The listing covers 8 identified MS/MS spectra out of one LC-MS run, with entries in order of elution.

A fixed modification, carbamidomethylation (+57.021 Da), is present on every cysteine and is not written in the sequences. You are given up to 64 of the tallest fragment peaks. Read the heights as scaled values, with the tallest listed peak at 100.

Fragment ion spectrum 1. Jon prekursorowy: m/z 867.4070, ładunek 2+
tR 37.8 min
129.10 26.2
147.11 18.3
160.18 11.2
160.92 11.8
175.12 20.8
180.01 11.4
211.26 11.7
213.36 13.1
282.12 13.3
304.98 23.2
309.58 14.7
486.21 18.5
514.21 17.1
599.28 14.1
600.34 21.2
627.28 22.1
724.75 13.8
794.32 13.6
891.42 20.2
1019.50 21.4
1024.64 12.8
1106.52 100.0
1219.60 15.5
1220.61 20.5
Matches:
- MTSGHLSQGALESQMR via the M+1 peak [good]
Chemical formula: C69H117N23O25S2; Theoretical neutral mass: 1731.8032 Da; Protein match: Serine/threonine-protein kinase ULK4 (Ulk4, Q3V129)
Assignments: y10 = 1106.52 | b6 = 627.28 | y9 = 1019.50 | y1 = 175.12 | y11 isotope = 1220.61 | y8 = 891.42 | a5 = 486.21 | b5 = 514.21 | y11 = 1219.60 | int. SGH = 282.12

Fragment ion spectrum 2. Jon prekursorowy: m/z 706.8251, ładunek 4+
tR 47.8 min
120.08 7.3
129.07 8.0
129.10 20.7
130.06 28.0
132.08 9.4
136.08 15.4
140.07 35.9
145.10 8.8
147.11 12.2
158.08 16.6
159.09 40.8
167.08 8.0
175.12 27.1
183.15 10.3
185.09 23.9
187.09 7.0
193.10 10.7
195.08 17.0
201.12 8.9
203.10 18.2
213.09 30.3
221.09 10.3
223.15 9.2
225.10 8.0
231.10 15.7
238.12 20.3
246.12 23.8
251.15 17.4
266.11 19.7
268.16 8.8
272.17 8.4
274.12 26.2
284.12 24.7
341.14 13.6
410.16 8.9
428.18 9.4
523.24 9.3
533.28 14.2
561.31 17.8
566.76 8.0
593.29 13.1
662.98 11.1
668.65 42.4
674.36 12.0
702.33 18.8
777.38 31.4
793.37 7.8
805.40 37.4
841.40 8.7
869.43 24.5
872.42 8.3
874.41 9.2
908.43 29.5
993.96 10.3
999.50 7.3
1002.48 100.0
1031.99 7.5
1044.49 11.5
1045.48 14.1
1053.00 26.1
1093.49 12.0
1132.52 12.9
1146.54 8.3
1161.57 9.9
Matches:
- ETAGSSWTPAERPSPHSHMSEWSLR via the M+1 peak [good]
Chemical formula: C121H179N37O40S; Theoretical neutral mass: 2822.2831 Da; Protein match: WD repeat-containing protein 90 (Wdr90, Q6ZPG2)
Assignments: y17 2+ = 1002.48 | y17 3+ = 668.65 | imm W = 159.09 | y6 = 777.38 | b2-H2O = 213.09 | y7 = 908.43 | y1 = 175.12 | int. SW = 274.12 | y18 2+ = 1053.00 | b3-H2O = 284.12 | int. PS = 185.09 | int. SW-CO = 246.12 | y18 3+ = 702.33 | a2 = 203.10 | y4 = 561.31 | b2 = 231.10 | y8 = 1045.48 | b4-H2O = 341.14 | y9 = 1132.52 | y18-NH3 2+ = 1044.49 | y17-NH3 2+ = 993.96 | b5-H2O = 428.18 | y8 2+ = 523.24 | int. SL = 201.12 | int. PS-H2O = 167.08 | int. HS = 225.10 | y9 2+ = 566.76 | int. AG = 129.07 | y20 3+ = 793.37

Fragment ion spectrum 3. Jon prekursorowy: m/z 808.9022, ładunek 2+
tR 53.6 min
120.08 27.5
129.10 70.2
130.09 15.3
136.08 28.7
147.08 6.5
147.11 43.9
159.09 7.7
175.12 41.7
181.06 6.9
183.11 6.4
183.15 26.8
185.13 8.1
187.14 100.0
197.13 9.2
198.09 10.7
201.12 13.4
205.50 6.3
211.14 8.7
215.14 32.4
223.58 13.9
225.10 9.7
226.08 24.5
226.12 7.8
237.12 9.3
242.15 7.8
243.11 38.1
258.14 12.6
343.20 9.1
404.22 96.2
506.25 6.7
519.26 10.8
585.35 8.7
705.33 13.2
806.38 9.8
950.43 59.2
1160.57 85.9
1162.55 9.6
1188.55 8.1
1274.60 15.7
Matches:
- TIQNPIGSTWN[Deamidated]TQR [firm]
Chemical formula: C69H109N21O24; Theoretical neutral mass: 1615.7954 Da; Mass error: -3.5 ppm; Protein match: U3 small nucleolar RNA-associated protein 14 homolog A (Utp14a, Q640M1)
Assignments: a2 = 187.14 | y3 = 404.22 | y10 = 1160.57 | y8 = 950.43 | y1 = 175.12 | int. QN = 243.11 | b2 = 215.14 | int. PI-CO = 183.15 | y11 = 1274.60 | y5 = 705.33 | int. IGS = 258.14 | y4 = 519.26 | y6 = 806.38 | b2-H2O = 197.13 | b3 = 343.20 | int. PI = 211.14 | int. IQ = 242.15 | imm W = 159.09

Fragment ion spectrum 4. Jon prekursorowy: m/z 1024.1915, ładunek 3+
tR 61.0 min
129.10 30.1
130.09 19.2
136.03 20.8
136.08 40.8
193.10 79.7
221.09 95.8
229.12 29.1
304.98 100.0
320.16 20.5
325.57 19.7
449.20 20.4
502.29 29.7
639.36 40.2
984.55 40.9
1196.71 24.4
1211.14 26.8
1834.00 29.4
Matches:
- GYVEEATLEDKPSQTSHIVFVVHGIGQK via the M+2 peak [good]
Chemical formula: C137H214N36O44; Theoretical neutral mass: 3067.5615 Da; Protein match: Phospholipase DDHD1 (Ddhd1, Q80YA3)
Assignments: b2 = 221.09 | a2 = 193.10 | y9 = 984.55 | imm Y = 136.08 | y6 = 639.36 | y1-H2O = 129.10 | y5 = 502.29 | y17 = 1834.00 | int. VE = 229.12 | y11 = 1196.71 | b3 = 320.16 | b4 = 449.20 | y1-NH3 = 130.09

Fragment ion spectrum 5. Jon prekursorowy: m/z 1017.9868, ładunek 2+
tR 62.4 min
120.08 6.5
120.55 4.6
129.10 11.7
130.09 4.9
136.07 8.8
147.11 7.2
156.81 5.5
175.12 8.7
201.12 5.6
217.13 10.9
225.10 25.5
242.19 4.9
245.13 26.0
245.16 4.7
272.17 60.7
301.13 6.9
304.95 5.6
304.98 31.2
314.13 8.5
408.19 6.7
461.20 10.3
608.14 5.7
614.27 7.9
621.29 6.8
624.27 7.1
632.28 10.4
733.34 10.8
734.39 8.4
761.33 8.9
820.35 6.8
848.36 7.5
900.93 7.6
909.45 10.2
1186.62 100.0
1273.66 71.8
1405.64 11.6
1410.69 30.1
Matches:
- TDPFYHSPGGLQLYGEPR via the M+1 peak [firm]
Chemical formula: C93H132N24O28; Theoretical neutral mass: 2032.9643 Da; Protein match: A kinase anchor protein 9 (Akap9, E9QQ10)
Assignments: y11 = 1186.62 | y12 = 1273.66 | y2 = 272.17 | y13 = 1410.69 | int. PF = 245.13 | int. HS = 225.10 | int. PF-CO = 217.13 | int. PFYHS = 632.28 | b4 = 461.20 | y16 2+ = 909.45 | b6 = 761.33 | imm Y = 136.07 | y1 = 175.12 | b3 = 314.13 | y6 = 734.39 | y16-NH3 2+ = 900.93 | b7 = 848.36 | b5 = 624.27 | int. YH = 301.13 | y5 = 621.29 | imm F = 120.08

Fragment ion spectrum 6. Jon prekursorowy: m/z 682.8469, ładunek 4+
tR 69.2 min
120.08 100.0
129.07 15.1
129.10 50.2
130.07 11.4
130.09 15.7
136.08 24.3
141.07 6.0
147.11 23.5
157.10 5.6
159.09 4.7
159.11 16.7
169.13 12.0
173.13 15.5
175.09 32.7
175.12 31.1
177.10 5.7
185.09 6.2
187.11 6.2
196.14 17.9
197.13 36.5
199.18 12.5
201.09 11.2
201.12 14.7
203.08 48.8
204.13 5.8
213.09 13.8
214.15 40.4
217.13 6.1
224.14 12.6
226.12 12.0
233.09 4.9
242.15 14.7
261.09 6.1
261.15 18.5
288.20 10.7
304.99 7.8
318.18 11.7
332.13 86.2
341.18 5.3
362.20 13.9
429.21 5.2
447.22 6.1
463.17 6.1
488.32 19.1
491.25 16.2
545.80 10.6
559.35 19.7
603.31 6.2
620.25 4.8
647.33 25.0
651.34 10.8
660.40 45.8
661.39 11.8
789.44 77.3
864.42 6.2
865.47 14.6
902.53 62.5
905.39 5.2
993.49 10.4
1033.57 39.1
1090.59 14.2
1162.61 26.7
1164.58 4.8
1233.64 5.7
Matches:
- VGAGDSQLKGVSTFM[Oxidation]AEMLETASILR via the M+1 peak [good]
Chemical formula: C116H195N31O40S2; Theoretical neutral mass: 2726.3619 Da; Protein match: DNA mismatch repair protein Msh2 (Msh2, P43247)
Assignments: imm F = 120.08 | int. AEM = 332.13 | y7 = 789.44 | y8 = 902.53 | a2 = 129.10 | y6 = 660.40 | y9 = 1033.57 | y1 = 175.12 | y10 = 1162.61 | y5 = 559.35 | y4 = 488.32 | y2 = 288.20 | y11 = 1233.64 | b2 = 157.10 | y21 2+ = 1164.58

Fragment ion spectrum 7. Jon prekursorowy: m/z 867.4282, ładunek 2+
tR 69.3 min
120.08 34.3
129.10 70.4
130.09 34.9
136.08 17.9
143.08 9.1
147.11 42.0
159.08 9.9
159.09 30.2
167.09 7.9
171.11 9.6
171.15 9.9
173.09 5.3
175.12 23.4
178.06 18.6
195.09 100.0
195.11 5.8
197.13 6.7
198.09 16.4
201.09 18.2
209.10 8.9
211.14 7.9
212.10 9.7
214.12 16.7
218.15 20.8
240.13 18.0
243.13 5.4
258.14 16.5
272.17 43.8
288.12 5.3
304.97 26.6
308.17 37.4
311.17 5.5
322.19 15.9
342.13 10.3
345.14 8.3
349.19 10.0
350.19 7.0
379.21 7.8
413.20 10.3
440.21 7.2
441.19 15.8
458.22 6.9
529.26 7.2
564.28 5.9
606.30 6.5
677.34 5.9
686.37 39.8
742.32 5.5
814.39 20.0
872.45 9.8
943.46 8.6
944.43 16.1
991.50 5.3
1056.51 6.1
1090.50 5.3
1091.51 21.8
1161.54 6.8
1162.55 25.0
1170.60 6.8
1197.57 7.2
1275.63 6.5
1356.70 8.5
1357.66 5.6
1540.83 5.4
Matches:
- IGSAELAFEHAAWMAK via the M+2 peak [firm]
Chemical formula: C79H118N20O22S; Theoretical neutral mass: 1730.8450 Da; Protein match: Trafficking protein particle complex subunit 11 (Trappc11, B2RXC1)
Assignments: y1-H2O = 129.10 | y1 = 147.11 | y1-NH3 = 130.09 | imm F = 120.08 | imm W = 159.09 | y10 isotope = 1162.55 | y9 isotope = 1091.51 | y2 = 218.15 | y7 = 814.39 | b3-H2O = 240.13 | b3 = 258.14 | y3 = 349.19 | b2 = 171.11 | y8 = 943.46 | int. GSAE = 345.14 | b12 = 1197.57 | b5-H2O = 440.21 | b5 = 458.22 | y10 = 1161.54 | y5 = 606.30 | y6 = 677.34 | b4-H2O = 311.17 | y9 = 1090.50 | int. SAE = 288.12

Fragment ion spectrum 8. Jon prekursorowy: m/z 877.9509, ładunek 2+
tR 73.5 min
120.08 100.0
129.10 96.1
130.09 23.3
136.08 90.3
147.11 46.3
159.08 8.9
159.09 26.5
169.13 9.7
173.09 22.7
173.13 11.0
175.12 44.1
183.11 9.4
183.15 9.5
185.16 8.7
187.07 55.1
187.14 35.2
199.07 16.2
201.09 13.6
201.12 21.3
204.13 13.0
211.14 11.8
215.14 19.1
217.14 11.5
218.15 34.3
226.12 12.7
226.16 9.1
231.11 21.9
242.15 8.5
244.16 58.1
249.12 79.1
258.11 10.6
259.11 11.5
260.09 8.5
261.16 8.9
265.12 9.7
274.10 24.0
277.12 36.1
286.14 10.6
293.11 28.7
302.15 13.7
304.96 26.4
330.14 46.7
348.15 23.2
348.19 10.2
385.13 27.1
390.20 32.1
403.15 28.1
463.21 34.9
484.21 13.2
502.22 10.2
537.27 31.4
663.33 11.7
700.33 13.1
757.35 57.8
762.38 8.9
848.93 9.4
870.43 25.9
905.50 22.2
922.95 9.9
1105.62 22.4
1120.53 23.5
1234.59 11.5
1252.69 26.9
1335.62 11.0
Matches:
- ESGEVFSIIQEYKPK via the M+1 peak [firm]
Chemical formula: C80H124N18O26; Theoretical neutral mass: 1752.8934 Da; Protein match: TPR and ankyrin repeat-containing protein 1 (Trank1, Q8BV79)
Assignments: imm F = 120.08 | y1-H2O = 129.10 | imm Y = 136.08 | y2 = 244.16 | y1 = 147.11 | int. EVFS = 463.21 | b4 = 403.15 | b4-H2O = 385.13 | y10 = 1252.69 | b3 = 274.10 | y1-NH3 = 130.09 | y9 = 1105.62 | y7 = 905.50 | b2-H2O = 199.07 | b5-H2O = 484.21 | int. GEV = 286.14 | int. FSI = 348.19 | b5 = 502.22 | y2-H2O = 226.16

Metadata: Sample source (organism): Mus musculus. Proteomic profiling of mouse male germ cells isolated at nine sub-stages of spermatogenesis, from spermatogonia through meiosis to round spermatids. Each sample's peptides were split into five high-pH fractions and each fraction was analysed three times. Recorded for this sample: material: male germ cells; fraction: fraction 3. Enzymatic digestion was performed using trypsin. Instrument and fragmentation method: Q Exactive HF, HCD.